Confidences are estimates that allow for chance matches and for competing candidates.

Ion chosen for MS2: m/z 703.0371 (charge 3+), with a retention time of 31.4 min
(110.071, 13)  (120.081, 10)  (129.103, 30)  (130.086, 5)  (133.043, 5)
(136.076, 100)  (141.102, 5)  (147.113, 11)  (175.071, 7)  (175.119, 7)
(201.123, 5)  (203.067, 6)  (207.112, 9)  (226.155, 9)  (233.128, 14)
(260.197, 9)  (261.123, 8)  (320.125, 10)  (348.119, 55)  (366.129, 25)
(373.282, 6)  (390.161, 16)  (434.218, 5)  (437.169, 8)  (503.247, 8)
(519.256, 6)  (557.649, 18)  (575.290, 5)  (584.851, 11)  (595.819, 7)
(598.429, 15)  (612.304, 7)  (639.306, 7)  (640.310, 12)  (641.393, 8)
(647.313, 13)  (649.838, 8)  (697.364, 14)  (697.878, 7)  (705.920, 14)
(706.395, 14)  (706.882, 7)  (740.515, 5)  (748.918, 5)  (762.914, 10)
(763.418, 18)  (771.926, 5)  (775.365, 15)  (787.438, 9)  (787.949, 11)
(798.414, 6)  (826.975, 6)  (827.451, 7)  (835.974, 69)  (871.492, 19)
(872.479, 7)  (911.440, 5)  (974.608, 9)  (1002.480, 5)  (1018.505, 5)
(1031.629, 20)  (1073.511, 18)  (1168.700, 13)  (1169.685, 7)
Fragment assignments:
  147.113 y1
  260.197 y2
  373.282 y3
  598.429 y5
  740.515 y7
  974.608 y9
  1031.629 y10
  1168.700 y11
  584.851 y11^2
  641.393 y12^2
  705.920 y13^2
  787.438 y14^2
  835.974 y15^2
  871.492 y16^2
  203.067 b2
  366.129 b3
  437.169 b4
  129.103 y1-18
  130.086 y1-17
  826.975 y15-18^2
  827.451 y15-17^2
  348.119 b3-18
  175.071 a2
  697.364 parent-17^3
  226.155 int(PK)
  233.128 int(PY-28)
  261.123 int(PY)
  503.247 int(PYEL)
  640.310 int(PYELH)
  110.071 Imm-H
  136.076 Imm-Y
Proposed sequence: DSYAPYELHGPHAAPKLLK [99%]
PTMs: none
Molecular formula: C98H147N25O27
Precursor mass error: -0.2 ppm
Cleavages seen: 14 of 18
Order not shown by the fragments: D1-S2, P11-H12, P15-K16

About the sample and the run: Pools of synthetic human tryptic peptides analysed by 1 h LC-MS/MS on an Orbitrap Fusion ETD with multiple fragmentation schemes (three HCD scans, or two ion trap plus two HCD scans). Conditions of this sample: run type: standard. Method used for fragmentation: HCD. No biological sample was used; the peptides were synthesised.